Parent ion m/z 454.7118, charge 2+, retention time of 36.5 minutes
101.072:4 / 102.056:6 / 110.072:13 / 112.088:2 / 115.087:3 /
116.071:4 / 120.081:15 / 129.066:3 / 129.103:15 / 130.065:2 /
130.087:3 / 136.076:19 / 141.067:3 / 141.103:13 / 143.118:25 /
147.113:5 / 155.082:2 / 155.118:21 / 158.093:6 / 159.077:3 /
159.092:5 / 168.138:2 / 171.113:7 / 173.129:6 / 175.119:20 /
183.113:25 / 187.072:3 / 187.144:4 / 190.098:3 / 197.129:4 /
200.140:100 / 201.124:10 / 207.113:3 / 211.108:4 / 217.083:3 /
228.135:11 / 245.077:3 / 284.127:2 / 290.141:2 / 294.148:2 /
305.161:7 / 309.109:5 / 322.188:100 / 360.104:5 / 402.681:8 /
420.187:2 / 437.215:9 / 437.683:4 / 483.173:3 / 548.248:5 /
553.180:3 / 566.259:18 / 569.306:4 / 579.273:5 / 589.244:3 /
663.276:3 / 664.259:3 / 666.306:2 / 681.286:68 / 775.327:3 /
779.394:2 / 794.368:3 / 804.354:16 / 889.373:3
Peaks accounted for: 175.119: y1 +R; 322.188: y2 +F; 437.215: y3 +D; 566.259: y4 +E; 681.286: y5 +D; 794.368: y6 +I; 228.135: b2 +NI; 158.093: y1-NH3; 305.161: y2-NH3; 420.187: y3-NH3; 548.248: y4-H2O; 663.276: y5-H2O; 664.259: y5-NH3; 211.108: b2-NH3; 200.140: a2; 217.083: internal DE-CO; 245.077: internal DE; 360.104: internal DED; 102.056: E immonium; 112.088: R-NH3 immonium; 120.081: F immonium
Suggested sequence: NIDEDFR - 99%
Molecular formula: C38H57N11O15; Calculated monoisotopic mass: 907.4036 Da; Explained intensity: 58%; Source protein: Alpha-actinin-4 (ACTN4, O43707); Position in protein: 73-79; Specificity: one end was not made by the enzyme

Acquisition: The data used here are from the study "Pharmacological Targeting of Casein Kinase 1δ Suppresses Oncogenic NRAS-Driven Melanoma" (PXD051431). The sample derives from Homo sapiens. FLAG-S tandem affinity purification (anti-FLAG gel, 3xFLAG elution, S-protein agarose), on-bead reduction, alkylation, trypsin digestion, C18 desalting; EASY-nLC 1200 with Orbitrap mass spectrometer, MaxQuant search against human UniProt. Enzyme used for proteolysis: trypsin. Mass spectrometer Q Exactive, fragmentation HCD.